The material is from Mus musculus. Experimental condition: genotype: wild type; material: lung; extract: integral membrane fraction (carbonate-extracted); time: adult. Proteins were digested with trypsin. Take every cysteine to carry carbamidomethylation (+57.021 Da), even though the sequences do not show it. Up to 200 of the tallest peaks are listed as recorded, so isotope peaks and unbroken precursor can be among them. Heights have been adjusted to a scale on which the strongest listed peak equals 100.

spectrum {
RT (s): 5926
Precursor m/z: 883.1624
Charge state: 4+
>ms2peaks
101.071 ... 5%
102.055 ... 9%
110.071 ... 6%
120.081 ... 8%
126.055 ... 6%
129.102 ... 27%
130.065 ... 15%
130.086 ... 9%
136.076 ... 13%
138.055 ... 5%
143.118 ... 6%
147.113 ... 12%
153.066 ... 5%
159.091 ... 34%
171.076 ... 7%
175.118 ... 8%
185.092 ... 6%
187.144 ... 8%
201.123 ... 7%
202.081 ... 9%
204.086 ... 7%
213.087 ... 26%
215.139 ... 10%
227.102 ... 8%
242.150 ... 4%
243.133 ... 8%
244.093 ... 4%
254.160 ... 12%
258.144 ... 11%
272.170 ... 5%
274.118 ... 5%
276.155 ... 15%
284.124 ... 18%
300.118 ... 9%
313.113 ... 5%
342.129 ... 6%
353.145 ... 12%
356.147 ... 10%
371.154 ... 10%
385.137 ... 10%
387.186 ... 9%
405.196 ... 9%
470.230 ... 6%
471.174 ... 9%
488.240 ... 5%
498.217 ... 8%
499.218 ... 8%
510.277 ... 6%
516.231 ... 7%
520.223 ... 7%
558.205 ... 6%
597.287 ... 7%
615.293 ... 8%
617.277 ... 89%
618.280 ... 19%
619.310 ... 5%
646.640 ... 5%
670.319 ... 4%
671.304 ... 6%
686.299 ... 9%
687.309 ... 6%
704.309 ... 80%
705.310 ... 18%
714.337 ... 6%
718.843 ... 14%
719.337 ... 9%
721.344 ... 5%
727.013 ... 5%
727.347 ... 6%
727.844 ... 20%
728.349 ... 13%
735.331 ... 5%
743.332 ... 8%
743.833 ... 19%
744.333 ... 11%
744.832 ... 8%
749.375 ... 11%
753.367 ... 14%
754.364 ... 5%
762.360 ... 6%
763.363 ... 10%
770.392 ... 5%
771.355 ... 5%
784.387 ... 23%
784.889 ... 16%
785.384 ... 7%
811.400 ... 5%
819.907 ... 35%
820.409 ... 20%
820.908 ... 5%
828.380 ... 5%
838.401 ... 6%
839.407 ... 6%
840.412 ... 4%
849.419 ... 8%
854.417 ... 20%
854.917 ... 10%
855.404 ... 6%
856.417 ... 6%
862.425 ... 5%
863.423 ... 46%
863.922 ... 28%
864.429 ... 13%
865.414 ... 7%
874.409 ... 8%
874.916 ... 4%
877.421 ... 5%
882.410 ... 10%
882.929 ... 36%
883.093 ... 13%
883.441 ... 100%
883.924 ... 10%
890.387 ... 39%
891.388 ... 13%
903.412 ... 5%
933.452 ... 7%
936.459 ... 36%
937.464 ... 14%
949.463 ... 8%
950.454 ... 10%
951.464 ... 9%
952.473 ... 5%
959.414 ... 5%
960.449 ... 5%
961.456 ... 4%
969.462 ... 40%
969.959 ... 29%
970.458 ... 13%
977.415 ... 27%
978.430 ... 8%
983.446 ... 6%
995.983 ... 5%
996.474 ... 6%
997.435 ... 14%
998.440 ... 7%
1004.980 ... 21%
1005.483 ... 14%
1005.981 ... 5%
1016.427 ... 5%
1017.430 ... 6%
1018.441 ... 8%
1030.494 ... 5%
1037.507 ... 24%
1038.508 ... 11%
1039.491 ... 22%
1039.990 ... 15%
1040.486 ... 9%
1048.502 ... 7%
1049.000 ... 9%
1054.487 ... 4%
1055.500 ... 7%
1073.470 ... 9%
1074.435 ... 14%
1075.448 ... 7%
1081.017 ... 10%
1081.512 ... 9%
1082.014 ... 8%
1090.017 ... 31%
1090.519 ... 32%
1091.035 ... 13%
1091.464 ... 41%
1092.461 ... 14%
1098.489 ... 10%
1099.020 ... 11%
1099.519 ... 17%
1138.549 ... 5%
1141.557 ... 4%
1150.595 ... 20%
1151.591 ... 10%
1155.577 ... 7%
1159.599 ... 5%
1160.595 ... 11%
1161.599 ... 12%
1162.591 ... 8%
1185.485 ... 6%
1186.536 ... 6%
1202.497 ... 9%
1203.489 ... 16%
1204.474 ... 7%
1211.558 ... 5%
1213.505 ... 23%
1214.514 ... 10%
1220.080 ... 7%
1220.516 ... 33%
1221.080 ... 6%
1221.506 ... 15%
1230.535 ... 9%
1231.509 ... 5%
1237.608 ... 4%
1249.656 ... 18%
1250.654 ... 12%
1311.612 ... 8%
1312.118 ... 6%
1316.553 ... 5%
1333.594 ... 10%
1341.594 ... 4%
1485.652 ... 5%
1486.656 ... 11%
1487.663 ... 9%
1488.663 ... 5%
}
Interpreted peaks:
147.11,y1+
276.16,y2+
405.20,y3+
520.22,y4+
617.28,y5+
704.31,y6+
890.39,y7+
977.42,y8+
1091.46,y9+
1220.52,y10+
1333.59,y11+
254.16,b2+
510.28,b5+
753.37,b7+
997.44,b9+
499.22,b9++
1098.49,b10+
1213.51,b11+
1341.59,b12+
671.30,b12++
727.84,b13++
784.39,b14++
819.91,b15++
863.42,b16++
969.46,b18++
646.64,b18+++
1004.98,b19++
670.32,b19+++
1048.50,b20++
1099.02,b21++
1220.08,b23++
129.10,y1-H2O+
130.09,y1-NH3+
258.14,y2-H2O+
387.19,y3-H2O+
686.30,y6-H2O+
959.41,y8-H2O+
1074.44,y9-NH3+
1202.50,y10-H2O+
1203.49,y10-NH3+
1316.55,y11-NH3+
718.84,b13-H2O++
854.42,b16-H2O++
960.45,b18-H2O++
995.98,b19-H2O++
996.47,b19-NH3++
1039.49,b20-H2O++
1090.02,b21-H2O++
1211.56,b23-NH3++
1311.61,b25-H2O++
185.09,internal-SP
187.14,internal-TL-CO
202.08,internal-NS
213.09,internal-PD
215.14,internal-TL
243.13,internal-LE
244.09,internal-QD
274.12,internal-SW
284.12,internal-PDA
300.12,internal-SPD
342.13,internal-PDE
371.15,internal-ASPD
471.17,internal-PDEE
101.07,imm. Q
102.06,imm. E
159.09,imm. W
618.28,y5+ M+1
687.31,y6-H2O+ M+1
705.31,y6+ M+1
728.35,b13++ M+1
754.36,b7+ M+1
784.89,b14++ M+1
785.38,b14++ M+2
820.41,b15++ M+1
820.91,b15++ M+2
854.92,b16-H2O++ M+1
863.92,b16++ M+1
864.43,b16++ M+2
891.39,y7+ M+1
969.96,b18++ M+1
970.46,b18++ M+2
998.44,b9+ M+1
1005.48,b19++ M+1
1005.98,b19++ M+2
1039.99,b20-H2O++ M+1
1040.49,b20-H2O++ M+2
1049.00,b20++ M+1
1090.52,b21-H2O++ M+1
1092.46,y9+ M+1
1099.52,b21++ M+1
1214.51,b11+ M+1
1312.12,b25-H2O++ M+1
Match: RPAGQQDEDTDKLLASPDASTLENSWSPDEEK
Est. probability: 99%
Lower-ranked matches: none in contention
Molecular formula: C147H229N41O60; Precursor mass error: +2.2 ppm; Matched intensity: 59%; Backbone bonds with an ion: 25 of 31; Protein match: V-type proton ATPase subunit a (Tcirg1, Q91W06); Neutral mass: 3528.620 Da; Order not shown by the fragments: R1-P2, A3-Q5, Q6-D7, E8-D9, P17-D18